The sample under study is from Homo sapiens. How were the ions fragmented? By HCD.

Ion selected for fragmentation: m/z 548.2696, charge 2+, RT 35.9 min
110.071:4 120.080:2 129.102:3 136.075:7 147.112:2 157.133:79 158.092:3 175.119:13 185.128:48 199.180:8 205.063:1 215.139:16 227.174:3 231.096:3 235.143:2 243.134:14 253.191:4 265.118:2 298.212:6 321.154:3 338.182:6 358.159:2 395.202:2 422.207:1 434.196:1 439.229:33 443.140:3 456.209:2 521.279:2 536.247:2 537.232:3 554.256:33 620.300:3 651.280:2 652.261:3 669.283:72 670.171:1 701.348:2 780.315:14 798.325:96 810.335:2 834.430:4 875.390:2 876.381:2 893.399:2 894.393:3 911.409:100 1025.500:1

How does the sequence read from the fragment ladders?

From precursor m/z 548.2696 and charge 2+, the neutral mass comes to 1094.525 Da.

y series, C-terminal residue first, counted from water plus a proton (19.018):
y1 175.119: +156.101 = R
y2 338.182: +163.063 = Y
y3 439.229: +101.047 = T
y4 554.256: +115.027 = D
y5 669.283: +115.027 = D
y6 798.325: +129.042 = E
y7 911.409: +113.084 = L/I
Beyond the last y ion, up to the whole peptide (MH+): 184.12 = tentatively A + L/I, order unknown

b ladder as read from the N-terminus, with a proton (1.007) as the base:
b2 185.128: +184.121 = tentatively A + L/I, order unknown
b3 298.212: +113.084 = L/I

That gives {184.121}LEDDTYR; these steps do not settle the rest. Each L may be isoleucine.

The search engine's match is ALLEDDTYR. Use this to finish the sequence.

Gap 184.121 -> AL (184.121)
Its calculated mass is 1094.524 Da, and the precursor gives 1094.525.

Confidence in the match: 99%
Peak labels: 175.119 is y1 +R; 338.182 is y2 +Y; 439.229 is y3 +T; 554.256 is y4 +D; 669.283 is y5 +D; 798.325 is y6 +E; 911.409 is y7 +L; 456.209 is y7++; 185.128 is b2 +AL; 298.212 is b3 +L; 158.092 is y1-NH3; 321.154 is y2-NH3; 422.207 is y3-NH3; 536.247 is y4-H2O; 537.232 is y4-NH3; 652.261 is y5-NH3; 780.315 is y6-H2O; 893.399 is y7-H2O; 157.133 is a2; 199.180 is int. LL-CO; 215.139 is int. LE-CO; 227.174 is int. LL; 243.134 is int. LE; 265.118 is int. TY; 358.159 is int. LED; 136.075 is Y immonium